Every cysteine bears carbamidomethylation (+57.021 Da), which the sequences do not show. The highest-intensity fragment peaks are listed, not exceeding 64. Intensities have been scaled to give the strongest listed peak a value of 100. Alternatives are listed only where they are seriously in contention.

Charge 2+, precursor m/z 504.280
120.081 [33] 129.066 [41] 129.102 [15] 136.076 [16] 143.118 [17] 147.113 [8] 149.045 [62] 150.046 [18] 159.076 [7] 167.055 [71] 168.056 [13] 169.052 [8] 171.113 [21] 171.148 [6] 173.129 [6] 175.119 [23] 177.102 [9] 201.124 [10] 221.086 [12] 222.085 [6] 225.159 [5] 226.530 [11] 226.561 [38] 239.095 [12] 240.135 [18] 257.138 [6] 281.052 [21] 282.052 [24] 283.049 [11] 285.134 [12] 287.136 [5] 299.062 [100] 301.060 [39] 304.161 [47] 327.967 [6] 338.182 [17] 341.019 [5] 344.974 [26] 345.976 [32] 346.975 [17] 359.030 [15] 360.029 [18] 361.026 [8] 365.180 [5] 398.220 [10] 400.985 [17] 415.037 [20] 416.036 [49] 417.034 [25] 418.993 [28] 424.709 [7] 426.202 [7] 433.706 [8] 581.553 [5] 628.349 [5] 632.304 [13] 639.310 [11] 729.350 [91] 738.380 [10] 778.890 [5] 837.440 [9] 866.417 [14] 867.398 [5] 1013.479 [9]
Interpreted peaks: 175.12 is y1 +R, 338.18 is y2 +Y, 639.31 is y5 +SVD, 738.38 is y6 +V, 837.44 is y7 +V, 171.11 is b2 +AV, 143.12 is a2, 136.08 is immonium Y
Match: AVVVSVDYR
Certainty: 0.90
Mods: none; Intensity explained: 10%; Cleavages seen: 5 of 8; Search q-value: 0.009; Observed mass: 1006.545 Da; Stretches of unproven order: A1-V2, S5-D7
Likely co-fragmented peptide: GAGTVLFHPGVGDER/3 at m/z 504.59, with 129.07 is b2, 287.14 is b4, 304.16 is y2, 632.30 is y6, 729.35 is y7, 866.42 is y8, 1013.48 is y9

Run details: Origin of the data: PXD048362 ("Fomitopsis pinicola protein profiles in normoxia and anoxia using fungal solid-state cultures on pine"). Organism(s): Fomitopsis pinicola. Digestion enzyme: trypsin. Instrument: Orbitrap Exploris 480.